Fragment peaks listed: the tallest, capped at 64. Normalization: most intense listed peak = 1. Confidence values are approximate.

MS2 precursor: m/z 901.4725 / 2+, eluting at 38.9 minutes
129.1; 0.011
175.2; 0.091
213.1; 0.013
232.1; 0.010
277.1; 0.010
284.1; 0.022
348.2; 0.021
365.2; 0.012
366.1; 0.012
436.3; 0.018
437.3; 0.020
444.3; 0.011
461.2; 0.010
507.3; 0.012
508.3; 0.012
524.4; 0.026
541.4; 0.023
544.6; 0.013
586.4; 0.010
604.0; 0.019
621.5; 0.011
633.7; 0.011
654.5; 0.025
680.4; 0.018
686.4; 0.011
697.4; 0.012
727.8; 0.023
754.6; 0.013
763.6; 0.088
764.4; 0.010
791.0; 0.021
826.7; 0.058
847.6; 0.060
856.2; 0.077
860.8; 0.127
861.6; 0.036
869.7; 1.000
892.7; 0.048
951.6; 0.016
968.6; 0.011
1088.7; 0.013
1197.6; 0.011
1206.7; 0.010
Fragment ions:
mz,ion
175.2,y1 +R
541.4,y4 +PLR
654.5,y12^2+
763.6,y14^2+ +AF
348.2,b3 +M[+15.9949]EA
524.4,y4-NH3
892.7,parent-H2O^2+
Peptide: M[+15.9949]EAFTTHTGIGVPLRR - almost certain
Modified residues: oxidation on M1
Formula: C78H128N24O23S
Precursor error: -0.0 ppm
Protein match: 3-isopropylmalate dehydratase small subunit (leuD, A0QUZ0)
Organism: Mycolicibacterium smegmatis

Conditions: The origin of the sample is Mycolicibacterium smegmatis. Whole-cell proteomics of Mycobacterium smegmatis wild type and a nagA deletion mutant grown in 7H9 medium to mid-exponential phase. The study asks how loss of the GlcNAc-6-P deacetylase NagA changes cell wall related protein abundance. Recorded for this sample: material: whole cells; medium: Middlebrook 7H9; time: mid-exponential phase (OD600 0.8); genotype: nagA deletion mutant. Digestion was done with trypsin. The mass spectrometer used for acquisition was Orbitrap Fusion. Fragments were measured at unit resolution, so match them within 0.5 m/z.